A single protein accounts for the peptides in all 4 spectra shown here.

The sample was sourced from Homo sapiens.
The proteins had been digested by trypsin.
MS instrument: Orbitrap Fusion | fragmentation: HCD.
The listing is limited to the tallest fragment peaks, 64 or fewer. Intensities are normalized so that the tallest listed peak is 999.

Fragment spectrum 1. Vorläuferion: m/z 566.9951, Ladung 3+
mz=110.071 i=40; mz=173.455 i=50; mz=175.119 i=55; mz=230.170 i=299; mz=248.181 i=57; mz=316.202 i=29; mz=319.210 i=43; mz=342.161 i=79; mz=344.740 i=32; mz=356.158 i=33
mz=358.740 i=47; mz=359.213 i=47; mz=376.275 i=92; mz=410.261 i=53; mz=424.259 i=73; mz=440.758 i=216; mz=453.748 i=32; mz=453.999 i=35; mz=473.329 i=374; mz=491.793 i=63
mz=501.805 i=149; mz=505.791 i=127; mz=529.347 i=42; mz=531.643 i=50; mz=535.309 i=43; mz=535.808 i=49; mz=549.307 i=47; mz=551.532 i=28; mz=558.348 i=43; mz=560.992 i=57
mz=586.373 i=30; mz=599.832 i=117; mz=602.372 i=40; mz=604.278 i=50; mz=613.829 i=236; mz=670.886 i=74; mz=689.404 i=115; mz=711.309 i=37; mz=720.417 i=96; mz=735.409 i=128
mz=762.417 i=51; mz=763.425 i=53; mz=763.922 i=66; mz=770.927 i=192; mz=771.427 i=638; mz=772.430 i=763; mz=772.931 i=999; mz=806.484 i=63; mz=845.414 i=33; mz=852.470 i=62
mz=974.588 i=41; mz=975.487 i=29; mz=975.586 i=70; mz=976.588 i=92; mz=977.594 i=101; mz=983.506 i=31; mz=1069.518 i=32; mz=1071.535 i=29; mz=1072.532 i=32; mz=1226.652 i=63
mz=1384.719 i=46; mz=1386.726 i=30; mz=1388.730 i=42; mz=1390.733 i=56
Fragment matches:
- 376.28: y1
- 473.33: y2
- 602.37: y3
- 689.40: y4
- 852.47: y5
- 983.51: y6
- 670.89: y7++
- 359.21: b1
- 358.74: b2++
- 424.26: b3++
- 505.79: b4++
- 549.31: b5++
- 1226.65: b6
- 613.83: b6++
- 560.99: p-H2O+++
- 230.17: intact tag
Call: [+229.1629]-EK[+229.1629]MYSEPK[+229.1629]
Reliability: very high

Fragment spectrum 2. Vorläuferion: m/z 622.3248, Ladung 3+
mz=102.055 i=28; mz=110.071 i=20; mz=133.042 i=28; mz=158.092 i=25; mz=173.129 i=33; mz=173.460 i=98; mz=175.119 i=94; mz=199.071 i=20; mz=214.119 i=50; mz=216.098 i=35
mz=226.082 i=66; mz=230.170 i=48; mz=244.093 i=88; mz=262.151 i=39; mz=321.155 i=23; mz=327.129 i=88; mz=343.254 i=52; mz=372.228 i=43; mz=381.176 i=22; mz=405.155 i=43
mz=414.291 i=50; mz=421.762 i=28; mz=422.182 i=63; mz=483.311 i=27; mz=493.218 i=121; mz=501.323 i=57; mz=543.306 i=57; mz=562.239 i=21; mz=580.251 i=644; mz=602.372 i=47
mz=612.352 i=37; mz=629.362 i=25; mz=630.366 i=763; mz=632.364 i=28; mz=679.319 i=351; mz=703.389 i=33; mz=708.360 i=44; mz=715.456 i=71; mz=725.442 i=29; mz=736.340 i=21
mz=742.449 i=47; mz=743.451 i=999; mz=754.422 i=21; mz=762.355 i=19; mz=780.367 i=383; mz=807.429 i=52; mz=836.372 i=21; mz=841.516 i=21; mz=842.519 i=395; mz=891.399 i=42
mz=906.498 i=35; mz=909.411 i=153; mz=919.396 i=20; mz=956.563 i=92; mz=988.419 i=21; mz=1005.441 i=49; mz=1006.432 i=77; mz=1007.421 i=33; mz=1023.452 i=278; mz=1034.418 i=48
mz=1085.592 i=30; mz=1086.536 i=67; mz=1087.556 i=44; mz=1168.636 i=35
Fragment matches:
- 175.12: y1
- 262.15: y2
- 422.18: y3
- 493.22: y4
- 580.25: y5
- 679.32: y6
- 780.37: y7
- 909.41: y8
- 1023.45: y9
- 343.25: b1
- 414.29: b2
- 501.32: b3
- 630.37: b4
- 743.45: b5
- 842.52: b6
- 956.56: b7
- 158.09: y1-NH3
- 405.16: y3-NH3
- 562.24: y5-H2O
- 762.36: y7-H2O
- 891.40: y8-H2O
- 1005.44: y9-H2O
- 1006.43: y9-NH3
- 483.31: b3-H2O
- 612.35: b4-H2O
- 725.44: b5-H2O
- 1168.64: b9-H2O
- 602.37: a4
- 715.46: a5
- 214.12: internal VN
- 216.10: internal NE-CO
- 226.08: internal NE-H2O
- 244.09: internal NE
- 102.06: imm(E)
- 133.04: imm(C(cam))
- 230.17: intact tag
Call: [+229.1629]-IASELVNETVSAC[+57.0215]SR
Reliability: very high
Another precursor seems to contribute: [+229.1629]-MEAFVVYR [z=2] - b4 708.36, y6 754.42, b5 807.43, b6 906.50

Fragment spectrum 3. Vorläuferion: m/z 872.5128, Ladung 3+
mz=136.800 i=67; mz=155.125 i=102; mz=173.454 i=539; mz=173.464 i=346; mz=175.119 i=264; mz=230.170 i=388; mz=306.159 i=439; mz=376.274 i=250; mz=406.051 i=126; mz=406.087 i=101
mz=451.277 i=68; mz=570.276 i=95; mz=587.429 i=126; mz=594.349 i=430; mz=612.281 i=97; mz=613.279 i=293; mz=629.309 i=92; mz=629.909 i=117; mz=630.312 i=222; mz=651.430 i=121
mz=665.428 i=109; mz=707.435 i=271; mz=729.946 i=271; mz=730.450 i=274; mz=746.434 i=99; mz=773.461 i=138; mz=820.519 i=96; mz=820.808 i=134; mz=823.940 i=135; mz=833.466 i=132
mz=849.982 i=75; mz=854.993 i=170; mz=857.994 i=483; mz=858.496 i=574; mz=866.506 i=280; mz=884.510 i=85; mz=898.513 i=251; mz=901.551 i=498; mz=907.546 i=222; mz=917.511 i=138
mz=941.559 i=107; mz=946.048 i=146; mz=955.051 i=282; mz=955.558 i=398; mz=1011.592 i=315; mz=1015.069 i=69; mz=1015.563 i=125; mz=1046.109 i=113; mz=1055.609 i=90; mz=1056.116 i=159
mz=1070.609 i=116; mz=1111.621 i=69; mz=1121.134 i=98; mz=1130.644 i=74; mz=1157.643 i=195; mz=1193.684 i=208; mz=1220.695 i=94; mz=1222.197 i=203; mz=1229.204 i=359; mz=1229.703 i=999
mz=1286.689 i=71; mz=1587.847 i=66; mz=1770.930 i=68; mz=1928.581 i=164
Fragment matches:
- 376.27: y1
- 594.35: y3
- 707.44: y4
- 820.52: y5
- 907.55: y6
- 1070.61: y7
- 1157.64: y8
- 1286.69: y9
- 857.99: y11++
- 1015.07: y14++
- 587.43: b1
- 901.55: b4
- 451.28: b4++
- 629.91: b5++
- 665.43: b6++
- 729.95: b7++
- 773.46: b8++
- 854.99: b9++
- 898.51: b10++
- 955.05: b11++
- 1011.59: b12++
- 884.51: b4-NH3
- 946.05: b11-H2O++
- 1046.11: b13-H2O++
- 1111.62: b14-H2O++
- 866.51: p-H2O+++
- 230.17: intact tag
- 730.45: b7++ iso1
- 858.50: y11++ iso1
- 955.56: b11++ iso1
- 1015.56: y14++ iso1
Call: [+229.1629]-K[+229.1629]AQDK[+229.1629]AESYSLISMK[+229.1629]
Reliability: very high

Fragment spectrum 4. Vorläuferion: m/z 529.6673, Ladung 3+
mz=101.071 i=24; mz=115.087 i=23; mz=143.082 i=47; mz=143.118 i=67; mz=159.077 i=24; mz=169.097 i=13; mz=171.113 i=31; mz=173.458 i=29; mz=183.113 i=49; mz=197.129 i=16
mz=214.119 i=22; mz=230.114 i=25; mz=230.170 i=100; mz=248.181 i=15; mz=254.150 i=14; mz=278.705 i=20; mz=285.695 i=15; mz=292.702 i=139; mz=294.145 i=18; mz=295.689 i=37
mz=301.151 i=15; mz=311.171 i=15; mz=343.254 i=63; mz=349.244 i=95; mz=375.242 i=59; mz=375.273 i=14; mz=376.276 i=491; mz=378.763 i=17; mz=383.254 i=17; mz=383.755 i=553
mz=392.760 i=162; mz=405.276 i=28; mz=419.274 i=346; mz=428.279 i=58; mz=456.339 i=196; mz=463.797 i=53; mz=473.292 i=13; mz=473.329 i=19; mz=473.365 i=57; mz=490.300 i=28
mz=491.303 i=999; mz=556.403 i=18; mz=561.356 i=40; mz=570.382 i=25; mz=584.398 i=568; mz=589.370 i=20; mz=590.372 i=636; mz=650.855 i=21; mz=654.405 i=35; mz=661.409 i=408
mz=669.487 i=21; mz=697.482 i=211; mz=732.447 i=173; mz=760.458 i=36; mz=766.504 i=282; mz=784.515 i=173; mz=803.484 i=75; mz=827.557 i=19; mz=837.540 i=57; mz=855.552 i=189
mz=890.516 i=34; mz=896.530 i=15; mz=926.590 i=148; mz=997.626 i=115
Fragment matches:
- 376.28: y1
- 491.30: y2
- 590.37: y3
- 295.69: y3++
- 661.41: y4
- 732.45: y5
- 803.48: y6
- 890.52: y7
- 343.25: b1
- 456.34: b2
- 584.40: b3
- 697.48: b4
- 784.52: b5
- 855.55: b6
- 926.59: b7
- 997.63: b8
- 473.29: y2-H2O
- 766.50: b5-H2O
- 837.54: b6-H2O
- 556.40: a3
- 669.49: a4
- 827.56: a6
- 115.09: internal AA-CO
- 143.08: internal AA
- 143.12: internal AV-CO
- 159.08: internal SA
- 171.11: internal AV
- 214.12: internal AAA
- 230.11: internal SAA
- 301.15: internal SAAA
- 101.07: imm(Q)
- 230.17: intact tag
Call: [+229.1629]-LLQLSAAAVDK[+229.1629]
Reliability: very high

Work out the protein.
A-kinase anchor protein 3 (AKAP3, O75969).

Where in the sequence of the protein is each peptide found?
IASELVNETVSACSR (174-188), KAQDKAESYSLISMK (396-410), EKMYSEPK (432-439), LLQLSAAAVDK (803-813).

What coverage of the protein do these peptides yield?
The peptides include 49 of the 853 residues of the protein (6%).